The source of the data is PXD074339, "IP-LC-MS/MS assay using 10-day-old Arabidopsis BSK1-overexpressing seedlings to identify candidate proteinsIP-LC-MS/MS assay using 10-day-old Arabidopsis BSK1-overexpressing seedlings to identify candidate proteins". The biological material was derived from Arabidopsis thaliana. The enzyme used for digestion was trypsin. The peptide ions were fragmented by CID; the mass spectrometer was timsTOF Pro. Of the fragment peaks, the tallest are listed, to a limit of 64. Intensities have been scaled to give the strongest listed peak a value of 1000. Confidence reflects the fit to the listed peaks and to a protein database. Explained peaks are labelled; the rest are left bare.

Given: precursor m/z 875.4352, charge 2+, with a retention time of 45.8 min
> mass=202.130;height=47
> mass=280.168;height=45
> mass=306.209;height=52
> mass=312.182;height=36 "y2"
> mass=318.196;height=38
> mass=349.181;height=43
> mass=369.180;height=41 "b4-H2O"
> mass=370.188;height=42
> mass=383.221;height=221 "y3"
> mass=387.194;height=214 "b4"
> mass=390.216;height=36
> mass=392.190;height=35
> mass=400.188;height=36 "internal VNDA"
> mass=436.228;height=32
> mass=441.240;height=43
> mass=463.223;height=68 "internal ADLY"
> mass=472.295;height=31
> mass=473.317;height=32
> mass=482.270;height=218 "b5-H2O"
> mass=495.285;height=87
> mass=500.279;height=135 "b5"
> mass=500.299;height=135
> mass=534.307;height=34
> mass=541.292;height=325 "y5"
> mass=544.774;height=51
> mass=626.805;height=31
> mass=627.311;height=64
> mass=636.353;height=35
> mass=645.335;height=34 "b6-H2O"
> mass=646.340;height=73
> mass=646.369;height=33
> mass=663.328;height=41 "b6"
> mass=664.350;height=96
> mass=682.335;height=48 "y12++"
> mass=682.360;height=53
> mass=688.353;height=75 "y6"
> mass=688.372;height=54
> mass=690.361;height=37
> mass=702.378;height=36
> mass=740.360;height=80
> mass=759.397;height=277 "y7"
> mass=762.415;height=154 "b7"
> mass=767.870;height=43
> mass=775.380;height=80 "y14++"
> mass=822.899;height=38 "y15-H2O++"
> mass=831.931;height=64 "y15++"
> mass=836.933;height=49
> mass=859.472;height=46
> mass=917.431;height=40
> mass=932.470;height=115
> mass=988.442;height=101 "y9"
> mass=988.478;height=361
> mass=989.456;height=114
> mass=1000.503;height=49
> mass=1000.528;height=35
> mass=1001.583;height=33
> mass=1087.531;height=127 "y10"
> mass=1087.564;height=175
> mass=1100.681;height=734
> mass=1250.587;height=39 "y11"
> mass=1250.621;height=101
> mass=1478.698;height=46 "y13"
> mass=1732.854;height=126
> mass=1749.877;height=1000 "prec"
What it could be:
* SLADLYVNDAFGTAHR (confident)
Chemical formula: C77H116N22O25; Explained intensity: 50%; Observed mass: 1748.856 Da; Termini: one end was not made by the enzyme; Residues whose order the peaks leave open: N8-D9, G12-T13, H15-R16